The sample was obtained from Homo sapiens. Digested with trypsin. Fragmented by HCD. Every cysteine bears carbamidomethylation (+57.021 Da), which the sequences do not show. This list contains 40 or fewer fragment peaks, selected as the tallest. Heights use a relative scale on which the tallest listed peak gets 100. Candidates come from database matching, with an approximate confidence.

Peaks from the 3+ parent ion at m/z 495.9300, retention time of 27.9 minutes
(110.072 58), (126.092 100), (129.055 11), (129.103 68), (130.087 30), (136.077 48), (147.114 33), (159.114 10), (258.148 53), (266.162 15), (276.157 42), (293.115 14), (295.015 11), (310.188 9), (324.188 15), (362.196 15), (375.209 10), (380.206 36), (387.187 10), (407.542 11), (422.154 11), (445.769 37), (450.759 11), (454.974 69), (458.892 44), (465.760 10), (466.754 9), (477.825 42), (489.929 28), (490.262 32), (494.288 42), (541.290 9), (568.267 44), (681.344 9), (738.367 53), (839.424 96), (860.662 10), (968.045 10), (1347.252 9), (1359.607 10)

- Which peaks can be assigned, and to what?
  147.11 is y1; 276.16 is y2; 568.27 is y4; 681.34 is y5; 738.37 is y6; 839.42 is y7; 266.16 is b2; 380.21 is b3; 324.19 is b5(2+); 541.29 is b9(2+); 129.10 is y1-H2O; 130.09 is y1-NH3; 258.15 is y2-H2O; 387.19 is y3-H2O; 362.20 is b3-H2O; 450.76 is b8-H2O(2+); 489.93 is precursor-H2O(3+); 490.26 is precursor-NH3(3+); 293.12 is YE internal; 110.07 is imm(H); 126.09 is imm(K(ac)-NH3); 136.08 is imm(Y)

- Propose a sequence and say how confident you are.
  HKNPK(ac)TGIYEEK
ID confidence: high, 85%
Close rivals: (ac)-HKNPKTGIYEEK (very low, 15%)
The fragments leave the site open.

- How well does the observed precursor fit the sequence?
  Theory gives m/z 495.9281; the error is then +3.9 ppm.

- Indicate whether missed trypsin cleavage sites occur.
  Uncut after K2; total 1.